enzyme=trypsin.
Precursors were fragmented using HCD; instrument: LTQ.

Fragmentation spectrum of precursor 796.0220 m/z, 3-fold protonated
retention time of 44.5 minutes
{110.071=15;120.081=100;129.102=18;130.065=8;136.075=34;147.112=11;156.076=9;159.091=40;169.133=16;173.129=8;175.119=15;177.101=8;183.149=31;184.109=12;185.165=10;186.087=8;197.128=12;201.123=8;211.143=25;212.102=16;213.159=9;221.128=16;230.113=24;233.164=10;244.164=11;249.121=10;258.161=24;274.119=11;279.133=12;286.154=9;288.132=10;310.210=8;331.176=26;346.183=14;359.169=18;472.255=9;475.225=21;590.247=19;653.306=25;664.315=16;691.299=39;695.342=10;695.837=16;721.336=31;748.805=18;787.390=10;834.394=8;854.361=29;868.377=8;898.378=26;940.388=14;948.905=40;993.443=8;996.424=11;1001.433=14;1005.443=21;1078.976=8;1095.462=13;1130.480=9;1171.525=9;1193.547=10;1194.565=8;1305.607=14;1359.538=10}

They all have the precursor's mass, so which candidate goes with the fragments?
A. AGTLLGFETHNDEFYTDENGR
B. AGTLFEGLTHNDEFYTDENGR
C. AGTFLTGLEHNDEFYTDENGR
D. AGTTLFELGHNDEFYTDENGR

Final answer: C, AGTFLTGLEHNDEFYTDENGR. Matched b and y ions stand at 12 for A, 13 for B, 15 for C and 13 for D.

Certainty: high
Assigned peaks: H immonium (110.07), F immonium (120.08), Y immonium (136.08), y(1) (175.12), b(3)-H2O (212.10), TF-CO internal (221.13), b(3) (230.11), TF internal (249.12), y(3) (346.18), b(4)-H2O (359.17), b(5)-H2O (472.26), y(4) (475.23), y(5) (590.25), y(6) (691.30), y(12)²⁺ (748.81), y(7) (854.36), y(15)²⁺ (898.38), y(16)-NH3²⁺ (940.39), y(16)²⁺ (948.91), y(8) (1001.43), y(17)²⁺ (1005.44), y(18)²⁺ (1078.98), y(9) (1130.48), y(11) (1359.54)